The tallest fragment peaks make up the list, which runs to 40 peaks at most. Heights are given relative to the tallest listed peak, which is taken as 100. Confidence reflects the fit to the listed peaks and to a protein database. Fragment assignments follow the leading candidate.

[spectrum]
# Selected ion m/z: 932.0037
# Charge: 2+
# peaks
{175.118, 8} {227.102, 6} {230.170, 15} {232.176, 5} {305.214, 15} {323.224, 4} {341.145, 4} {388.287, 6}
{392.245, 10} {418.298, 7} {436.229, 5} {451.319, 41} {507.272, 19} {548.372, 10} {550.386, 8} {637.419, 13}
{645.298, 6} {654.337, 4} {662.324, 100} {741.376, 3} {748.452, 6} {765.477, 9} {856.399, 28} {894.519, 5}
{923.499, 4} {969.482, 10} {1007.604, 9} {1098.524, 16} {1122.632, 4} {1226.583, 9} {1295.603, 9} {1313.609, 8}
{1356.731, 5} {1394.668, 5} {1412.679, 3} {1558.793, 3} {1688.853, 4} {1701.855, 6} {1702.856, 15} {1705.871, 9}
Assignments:
* 451.32 = y1 +K[TMTpro]
* 550.39 = y2 +V
* 637.42 = y3 +S
* 765.48 = y4 +Q
* 894.52 = y5 +E
* 1007.60 = y6 +L
* 1122.63 = y7 +D
* 1356.73 = y9 +FS
* 392.25 = b1 +[TMTpro]-S
* 507.27 = b2 +D
* 654.34 = b3 +F
* 741.38 = b4 +S
* 856.40 = b5 +D
* 969.48 = b6 +L
* 1098.52 = b7 +E
* 1226.58 = b8 +Q
* 1313.61 = b9 +S
* 1412.68 = b10 +V
* 748.45 = y4-NH3
* 1295.60 = b9-H2O
* 1394.67 = b10-H2O
* 305.21 = whole tag
Likeliest peptide: [TMTpro]-SDFSDLEQSVK[TMTpro]
Estimated confidence: 99%
PTMs: a TMTpro tag on the N-terminus and a TMTpro tag on K11 | Formula: C69[13C]14H133N15[15N]4O28 | Calculated mass: 1861.9919 Da | Precursor error: +0.5 ppm | Cleavages seen: 10 of 10 | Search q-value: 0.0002 | From protein: Semaphorin-4D (Sema4d, O09126) | Position in protein: 779-789 | Neutral mass: 1861.993 Da

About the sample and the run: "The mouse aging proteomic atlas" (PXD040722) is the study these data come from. Organism of origin: Mus musculus. Sample details: strain: C57BL/6J; genotype: wild type; mixed in run: ages 6, 15, 24 and 30 months. The digesting enzyme was trypsin. Spectrometer: Orbitrap Fusion Lumos.